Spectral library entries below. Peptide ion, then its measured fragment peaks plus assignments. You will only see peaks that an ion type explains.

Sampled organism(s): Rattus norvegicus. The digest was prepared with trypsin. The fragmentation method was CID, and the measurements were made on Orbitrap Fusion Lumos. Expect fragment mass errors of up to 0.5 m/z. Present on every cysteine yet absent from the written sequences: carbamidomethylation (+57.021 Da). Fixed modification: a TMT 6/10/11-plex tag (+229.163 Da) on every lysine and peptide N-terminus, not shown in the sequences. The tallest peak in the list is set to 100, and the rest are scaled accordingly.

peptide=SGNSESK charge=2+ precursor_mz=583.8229
289.2 [6] a1; 317.1 [6] b1; 374.2 [5] b2; 376.2 [9] y1; 460.1 [3] a3; 463.3 [38] y2
488.2 [16] b3; 575.0 [100] precursor-H2O++; 592.4 [4] y3; 661.3 [2] y4-H2O; 676.3 [5] a5; 679.3 [14] y4
686.2 [3] b5-H2O; 704.3 [29] b5; 776.3 [3] y5-NH3; 791.3 [7] b6; 793.4 [8] y5; 850.4 [18] y6
851.2 [2] y6 13C
Confidence: 0.99